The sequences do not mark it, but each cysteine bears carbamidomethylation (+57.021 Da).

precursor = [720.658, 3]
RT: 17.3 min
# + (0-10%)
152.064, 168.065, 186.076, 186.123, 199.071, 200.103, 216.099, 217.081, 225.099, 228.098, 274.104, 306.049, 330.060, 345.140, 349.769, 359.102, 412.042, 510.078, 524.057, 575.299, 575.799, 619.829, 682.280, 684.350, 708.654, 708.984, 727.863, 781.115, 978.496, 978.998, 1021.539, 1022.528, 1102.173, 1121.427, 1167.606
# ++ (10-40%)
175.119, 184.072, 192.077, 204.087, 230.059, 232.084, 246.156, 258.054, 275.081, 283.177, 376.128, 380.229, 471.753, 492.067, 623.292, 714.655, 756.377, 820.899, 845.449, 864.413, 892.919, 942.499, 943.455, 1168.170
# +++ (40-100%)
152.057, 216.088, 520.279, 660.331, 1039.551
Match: CNTGSEGSEAQPPGKPSTEAR
ID confidence: 99%
Mods: only the fixed ones
Cleavages seen: 15 of 20
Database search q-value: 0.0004
Residues whose order the peaks leave open: C1-N2, G14-K15, P16-E19
Matched peaks: 175.119: y1, 186.123: internal GK, 199.071: internal SE-H2O, 200.103: internal AQ, 216.099: internal NT, 217.081: internal SE, 246.156: y2, 258.054: b2-NH3, 274.104: internal GSE, 275.081: b2, 283.177: internal PGK, 345.140: internal GSEA, 359.102: b3-NH3, 376.128: b3, 380.229: internal PPGK, 471.753: y9^2, 520.279: y10^2, 575.299: y11-H2O^2, 575.799: y11-NH3^2, 619.829: y12^2, 660.331: y6, 684.350: y13^2, 714.655: precursor-H2O^3, 727.863: y14^2, 756.377: y15^2, 820.899: y16^2, 845.449: y8, 864.413: y17^2, 892.919: y18^2, 942.499: y9, 943.455: y19^2, 1021.539: y10-H2O, 1022.528: y10-NH3, 1039.551: y10, 1121.427: b11, 1167.606: y11

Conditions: Digestion of the proteins employed trypsin. Frag. method: HCD.